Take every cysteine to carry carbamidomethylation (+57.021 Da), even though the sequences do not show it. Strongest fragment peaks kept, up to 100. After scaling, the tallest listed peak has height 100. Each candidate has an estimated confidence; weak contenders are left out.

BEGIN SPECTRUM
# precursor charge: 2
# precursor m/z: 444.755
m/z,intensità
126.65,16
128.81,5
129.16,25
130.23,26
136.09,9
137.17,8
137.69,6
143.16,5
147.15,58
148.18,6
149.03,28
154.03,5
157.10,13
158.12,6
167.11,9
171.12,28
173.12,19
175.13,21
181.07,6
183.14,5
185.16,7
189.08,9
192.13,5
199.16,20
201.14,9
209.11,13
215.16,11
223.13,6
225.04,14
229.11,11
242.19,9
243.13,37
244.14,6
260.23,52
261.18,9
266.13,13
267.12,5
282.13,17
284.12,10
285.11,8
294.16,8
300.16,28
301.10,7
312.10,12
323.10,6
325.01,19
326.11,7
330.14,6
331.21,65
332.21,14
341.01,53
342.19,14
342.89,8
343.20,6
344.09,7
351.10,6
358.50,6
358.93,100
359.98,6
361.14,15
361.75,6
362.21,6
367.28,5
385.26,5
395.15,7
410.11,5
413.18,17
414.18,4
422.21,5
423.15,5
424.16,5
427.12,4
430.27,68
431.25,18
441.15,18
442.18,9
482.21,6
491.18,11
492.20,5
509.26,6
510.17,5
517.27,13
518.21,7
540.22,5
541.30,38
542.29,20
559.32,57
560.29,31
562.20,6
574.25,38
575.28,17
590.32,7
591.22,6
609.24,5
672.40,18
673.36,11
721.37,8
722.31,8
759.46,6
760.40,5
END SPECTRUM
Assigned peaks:
m/z 147.15: y1 +K
m/z 260.23: y2 +L
m/z 331.21: y3 +A
m/z 430.27: y4 +V
m/z 559.32: y5 +E
m/z 672.40: y6 +L
m/z 759.46: y7 +S
m/z 330.14: b3 +ESL
m/z 242.19: y2-H2O
m/z 243.13: y2-NH3
m/z 312.10: b3-H2O
m/z 441.15: b4-H2O
m/z 540.22: b5-H2O
m/z 189.08: a2
m/z 431.25: y4 13C
m/z 673.36: y6 13C
Rank 1: ESLEVALK (99%)
Modified residues: none | Monoisotopic mass: 887.4964 Da | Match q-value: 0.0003 | Species: Trichodesmium erythraeum | Stretches of unproven order: none

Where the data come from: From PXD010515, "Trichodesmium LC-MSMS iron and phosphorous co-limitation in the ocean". The sample originates from Trichodesmium erythraeum IMS101. Sample details: strain: IMS101. Digestion: trypsin. Spectra were acquired on Orbitrap Fusion. Fragment m/z values are accurate only to about 0.5.